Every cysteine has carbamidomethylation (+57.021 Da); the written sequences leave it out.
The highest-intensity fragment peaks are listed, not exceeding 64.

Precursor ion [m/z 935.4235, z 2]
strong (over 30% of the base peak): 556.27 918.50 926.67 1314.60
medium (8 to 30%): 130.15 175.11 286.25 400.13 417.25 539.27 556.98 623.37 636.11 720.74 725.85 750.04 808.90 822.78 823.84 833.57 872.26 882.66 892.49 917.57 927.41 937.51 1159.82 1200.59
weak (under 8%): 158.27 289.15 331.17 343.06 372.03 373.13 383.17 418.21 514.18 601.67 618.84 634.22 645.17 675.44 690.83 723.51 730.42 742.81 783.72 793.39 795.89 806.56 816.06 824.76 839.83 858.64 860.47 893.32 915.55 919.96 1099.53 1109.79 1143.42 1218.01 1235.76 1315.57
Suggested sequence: FGGGGGGYGGGGGGGFDRGPAR [fairly confident]
Modifications: none; Elemental formula: C79H112N28O26; Bonds covered: 6 of 21
Marked peaks: 175.11 -> y1 | 343.06 -> y3 | 383.17 -> y4-NH3 | 400.13 -> y4 | 539.27 -> y5-NH3 | 556.27 -> y5 | 690.83 -> y15++ | 833.57 -> y20++ | 926.67 -> parent-H2O++ | 1143.42 -> y13-NH3 | 1200.59 -> y14-NH3 | 1314.60 -> b17 | 1315.57 -> b17 isotope

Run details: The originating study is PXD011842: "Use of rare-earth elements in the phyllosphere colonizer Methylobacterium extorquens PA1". The sample is from Methylorubrum extorquens PA1. Recorded for this sample: strain: PA1; material: bacterial cells. Digestion was done with trypsin. Tandem mass spectra were obtained on Orbitrap Fusion by means of HCD fragmentation. Fragment tolerance: 0.5 m/z.